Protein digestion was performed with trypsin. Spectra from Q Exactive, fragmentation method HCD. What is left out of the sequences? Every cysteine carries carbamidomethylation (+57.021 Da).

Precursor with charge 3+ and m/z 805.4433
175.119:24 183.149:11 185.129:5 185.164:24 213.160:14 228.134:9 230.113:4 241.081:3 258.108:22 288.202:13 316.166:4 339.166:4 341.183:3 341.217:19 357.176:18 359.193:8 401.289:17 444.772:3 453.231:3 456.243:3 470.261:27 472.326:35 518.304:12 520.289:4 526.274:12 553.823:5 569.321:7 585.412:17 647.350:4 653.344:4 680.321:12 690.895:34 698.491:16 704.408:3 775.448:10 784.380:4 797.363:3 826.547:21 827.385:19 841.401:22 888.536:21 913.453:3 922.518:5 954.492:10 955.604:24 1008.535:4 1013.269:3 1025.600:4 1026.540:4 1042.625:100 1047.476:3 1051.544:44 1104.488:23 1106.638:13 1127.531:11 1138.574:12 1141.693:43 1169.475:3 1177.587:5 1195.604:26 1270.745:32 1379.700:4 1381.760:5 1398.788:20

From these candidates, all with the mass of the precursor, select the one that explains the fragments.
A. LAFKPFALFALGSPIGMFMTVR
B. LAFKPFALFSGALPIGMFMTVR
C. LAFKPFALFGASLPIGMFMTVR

Select A (LAFKPFALFALGSPIGMFMTVR).

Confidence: 99%
Interpreted peaks:
175.119: y1
185.129: b2
316.166: internal-PFA
444.772: b8^2+
518.304: b9^2+
526.274: y9^2+
553.823: b10^2+
647.350: internal-PFALFA
653.344: y5
704.408: b6
775.448: b7
784.380: y6
841.401: y7
888.536: b8
954.492: y8
1051.544: y9
1106.638: b10
1138.574: y10
1177.587: y11-H2O
1195.604: y11
1379.700: y13
Likely co-fragmented peptide: GLNFMIHADGAWGGYFCTMLR, charge 3, m/z 806.37; its peaks: y2 288.202, y4 520.289, y5 680.321, y6 827.385, y8 1047.476, y9 1104.488, b11 1127.531